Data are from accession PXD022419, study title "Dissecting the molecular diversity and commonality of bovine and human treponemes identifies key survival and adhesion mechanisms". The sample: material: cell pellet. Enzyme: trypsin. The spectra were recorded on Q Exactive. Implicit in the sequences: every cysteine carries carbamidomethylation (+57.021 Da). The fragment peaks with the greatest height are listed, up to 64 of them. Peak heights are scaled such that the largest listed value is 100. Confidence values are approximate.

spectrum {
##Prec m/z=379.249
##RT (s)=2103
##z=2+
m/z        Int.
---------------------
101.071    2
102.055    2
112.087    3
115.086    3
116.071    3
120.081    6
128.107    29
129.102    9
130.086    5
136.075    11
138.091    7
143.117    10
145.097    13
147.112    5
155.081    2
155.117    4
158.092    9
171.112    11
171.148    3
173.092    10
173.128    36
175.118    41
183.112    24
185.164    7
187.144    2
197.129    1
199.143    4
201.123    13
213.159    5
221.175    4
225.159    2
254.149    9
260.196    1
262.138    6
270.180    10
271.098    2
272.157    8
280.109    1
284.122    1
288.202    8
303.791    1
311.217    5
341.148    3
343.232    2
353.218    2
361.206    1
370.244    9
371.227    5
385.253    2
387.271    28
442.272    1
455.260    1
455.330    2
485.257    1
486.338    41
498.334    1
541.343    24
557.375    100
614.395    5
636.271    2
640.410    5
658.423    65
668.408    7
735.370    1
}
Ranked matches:
1) VTAVVLR 99%
PTMs: none
Explained intensity: 74%
Cleavages seen: 6 of 6
From protein: Thioredoxin reductase (HMPREF9195_00376, A0AA87NSJ0)
Residues: 237-243
Measured neutral mass: 756.483 Da
Peak identities: 175.118 y1; 288.202 y2; 387.271 y3; 486.338 y4; 557.375 y5; 658.423 y6; 201.123 b2; 272.157 b3; 371.227 b4; 158.092 y1-17; 640.410 y6-18; 183.112 b2-18; 254.149 b3-18; 353.218 b4-18; 173.128 a2; 343.232 a4; 370.244 precursor-18(2+); 143.117 AV-28 internal; 145.097 TA-28 internal; 155.081 TA-18 internal; 171.112 AV internal; 171.148 VV-28 internal; 173.092 TA internal; 185.164 VL-28 internal; 199.143 VV internal; 213.159 VL internal; 270.180 AVV internal; 112.087 immonium R-17